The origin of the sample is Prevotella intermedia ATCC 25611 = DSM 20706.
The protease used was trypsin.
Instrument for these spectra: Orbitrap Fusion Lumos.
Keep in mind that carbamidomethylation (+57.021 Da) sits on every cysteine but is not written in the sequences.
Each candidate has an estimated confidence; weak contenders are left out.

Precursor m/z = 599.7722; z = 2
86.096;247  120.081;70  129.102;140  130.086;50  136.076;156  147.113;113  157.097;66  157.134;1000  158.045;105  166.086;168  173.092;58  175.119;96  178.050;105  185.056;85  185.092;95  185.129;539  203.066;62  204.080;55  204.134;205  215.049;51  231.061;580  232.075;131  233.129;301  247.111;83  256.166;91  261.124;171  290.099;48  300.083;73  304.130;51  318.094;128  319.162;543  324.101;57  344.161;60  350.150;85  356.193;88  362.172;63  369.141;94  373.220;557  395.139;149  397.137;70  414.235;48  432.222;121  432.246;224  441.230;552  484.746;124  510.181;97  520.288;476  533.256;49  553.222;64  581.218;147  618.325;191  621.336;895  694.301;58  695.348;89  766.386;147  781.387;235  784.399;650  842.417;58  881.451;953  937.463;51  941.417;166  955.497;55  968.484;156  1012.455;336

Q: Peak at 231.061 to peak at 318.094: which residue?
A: Gap of 87.033 observed, consistent with residue mass 87.032 for serine (S).

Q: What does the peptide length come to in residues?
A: Residue count: 10.

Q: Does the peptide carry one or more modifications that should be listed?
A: Modified: yes (deamidation on N1).

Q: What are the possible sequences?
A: N(deam)DSPYTFPTR
Confidence: 98%

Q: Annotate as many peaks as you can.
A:
ion	m/z
y1	175.119
y3	373.220
y4	520.288
y5	621.336
y6	784.399
y7	881.451
y7(2+)	441.230
y8	968.484
y8(2+)	484.746
b2	231.061
b3	318.094
y3-NH3	356.193
y6-H2O	766.386
y7-H2O(2+)	432.222
y9-H2O(2+)	533.256
b3-H2O	300.083
b4-H2O	397.137
a2	203.066
a3	290.099
int SP-CO	157.097
int SP	185.092
int PY-CO	233.129
int PY	261.124
int PYT-H2O	344.161
int PYT	362.172
immonium F	120.081
immonium Y	136.076

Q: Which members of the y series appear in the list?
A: y1, y3, y4, y5, y6, y7 and y8.

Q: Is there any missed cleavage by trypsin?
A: None present.

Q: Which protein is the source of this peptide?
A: Fibronectin type-III domain-containing protein (CTM50_10130, A0A2D3NDB9), residues 824 to 833 (shared; other genes: 13).